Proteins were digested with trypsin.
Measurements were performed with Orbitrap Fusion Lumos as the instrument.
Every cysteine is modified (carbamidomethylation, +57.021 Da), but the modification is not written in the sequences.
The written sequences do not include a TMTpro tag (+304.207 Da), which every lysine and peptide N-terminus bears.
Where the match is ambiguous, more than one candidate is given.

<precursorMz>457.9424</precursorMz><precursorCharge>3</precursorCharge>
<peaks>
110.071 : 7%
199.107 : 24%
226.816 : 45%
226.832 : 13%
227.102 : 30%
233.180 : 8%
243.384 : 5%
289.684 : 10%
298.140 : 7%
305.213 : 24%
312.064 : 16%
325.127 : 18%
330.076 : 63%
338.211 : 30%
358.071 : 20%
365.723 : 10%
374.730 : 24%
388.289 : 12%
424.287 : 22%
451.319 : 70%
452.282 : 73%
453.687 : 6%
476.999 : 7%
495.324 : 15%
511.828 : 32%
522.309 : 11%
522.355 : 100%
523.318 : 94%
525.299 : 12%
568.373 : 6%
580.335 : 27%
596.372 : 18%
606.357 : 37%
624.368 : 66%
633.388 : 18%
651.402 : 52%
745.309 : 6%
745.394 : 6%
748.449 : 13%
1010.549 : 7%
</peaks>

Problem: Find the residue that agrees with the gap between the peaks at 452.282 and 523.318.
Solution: That is a gap of 71.036, so it matches alanine (A) (residue mass 71.037).

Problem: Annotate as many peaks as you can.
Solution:
| m/z | ion |
|---|---|
| 522.36 | y2 |
| 523.32 | b2 |
| 452.28 | b1 |
| 451.32 | y1 |
| 624.37 | b3 |
| 651.40 | y3 |
| 606.36 | b3-H2O |
| 227.10 | int. PE |
| 305.21 | intact tag |
| 374.73 | y4++ |
| 199.11 | int. TP |
| 424.29 | a1 |
| 596.37 | a3 |
| 633.39 | y3-H2O |
| 495.32 | a2 |
| 748.45 | y4 |
| 365.72 | y4-H2O++ |
| 298.14 | int. PEA |

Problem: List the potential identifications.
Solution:
  FATPEAK - 99%

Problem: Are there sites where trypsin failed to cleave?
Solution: No, none.

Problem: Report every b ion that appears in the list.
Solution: b1, b2 and b3.

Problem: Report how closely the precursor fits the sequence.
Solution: Calculated m/z 457.9424 implies an error of -0.1 ppm.